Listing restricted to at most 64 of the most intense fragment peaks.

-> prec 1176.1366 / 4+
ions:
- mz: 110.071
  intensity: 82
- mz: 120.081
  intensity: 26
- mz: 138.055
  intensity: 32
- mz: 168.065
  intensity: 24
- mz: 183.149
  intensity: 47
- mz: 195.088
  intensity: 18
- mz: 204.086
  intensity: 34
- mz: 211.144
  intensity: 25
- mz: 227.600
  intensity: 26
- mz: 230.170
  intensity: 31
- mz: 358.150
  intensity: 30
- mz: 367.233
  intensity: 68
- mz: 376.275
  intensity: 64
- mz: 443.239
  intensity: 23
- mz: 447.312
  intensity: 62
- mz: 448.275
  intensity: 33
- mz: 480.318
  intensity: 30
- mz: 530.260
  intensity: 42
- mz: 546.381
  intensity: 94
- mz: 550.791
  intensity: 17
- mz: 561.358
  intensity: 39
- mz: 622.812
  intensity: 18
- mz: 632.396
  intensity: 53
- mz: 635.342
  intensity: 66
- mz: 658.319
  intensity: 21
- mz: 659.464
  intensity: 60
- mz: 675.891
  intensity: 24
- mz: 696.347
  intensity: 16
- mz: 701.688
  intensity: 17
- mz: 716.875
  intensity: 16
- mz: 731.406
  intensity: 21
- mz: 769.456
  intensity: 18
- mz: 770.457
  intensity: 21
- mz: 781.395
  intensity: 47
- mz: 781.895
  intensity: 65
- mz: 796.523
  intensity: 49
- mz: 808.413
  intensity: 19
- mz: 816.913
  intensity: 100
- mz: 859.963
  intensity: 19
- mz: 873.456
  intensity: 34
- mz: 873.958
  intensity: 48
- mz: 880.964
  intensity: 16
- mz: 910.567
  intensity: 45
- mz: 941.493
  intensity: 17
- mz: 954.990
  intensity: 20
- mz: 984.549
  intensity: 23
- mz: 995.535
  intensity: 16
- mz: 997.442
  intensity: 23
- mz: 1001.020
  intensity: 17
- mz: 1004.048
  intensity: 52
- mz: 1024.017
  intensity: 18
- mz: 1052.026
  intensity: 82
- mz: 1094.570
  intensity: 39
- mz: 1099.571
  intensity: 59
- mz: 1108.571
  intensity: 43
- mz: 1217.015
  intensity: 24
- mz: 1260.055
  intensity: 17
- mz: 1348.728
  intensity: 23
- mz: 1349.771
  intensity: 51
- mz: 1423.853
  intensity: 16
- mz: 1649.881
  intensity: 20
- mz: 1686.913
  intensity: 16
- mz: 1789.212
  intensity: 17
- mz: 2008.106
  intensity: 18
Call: (tmt)-AFIAHGGTN(deam)GIYEAIYHGIPIVGIPLFGDQPDNINHIVAK(tmt)
Assignment confidence: probable, 95%
Monoisotopic mass: 4700.5161 Da
Mass error: +0.3 ppm
Explained intensity: 75%
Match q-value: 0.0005
Taxon: Mus musculus
Observed mass: 4700.517 Da
Residues whose order the peaks leave open: A1-F2, G6-T8, G10-I11, H17-G18, P20-I24, P25-F27, G28-Q30, P31-I34
Ions assigned: 110.071 H immonium; 120.081 F immonium; 183.149 IP-CO internal; 195.088 HG internal; 211.144 IP internal; 230.170 cleaved tag; 358.150 YHG internal; 367.233 PIVG internal; 376.275 y1; 447.312 y2; 448.275 b2; 480.318 PIVGI internal; 530.260 PLFGD internal; 546.381 y3; 561.358 b3; 632.396 b4; 635.342 b11^2; 658.319 PLFGDQ internal; 659.464 y4; 701.688 b18^3; 716.875 b12^2; 769.456 b5; 781.395 b13^2; 781.895 b13^2+i; 796.523 y5; 816.913 b14^2; 873.456 b15^2; 873.958 b15^2+i; 910.567 y6; 954.990 b16^2; 984.549 b8; 995.535 y16-NH3^2; 1004.048 y16^2; 1052.026 b18^2; 1099.571 b9; 1108.571 b19^2; 1349.771 y10; 1649.881 y13

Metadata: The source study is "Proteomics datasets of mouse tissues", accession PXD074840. Species: Mus musculus. The sample: strain: C57BL/6N; sex: male and female mixed in TMT set. For digestion, trypsin was used. Instrument: Orbitrap Exploris 240 (fragmentation by HCD).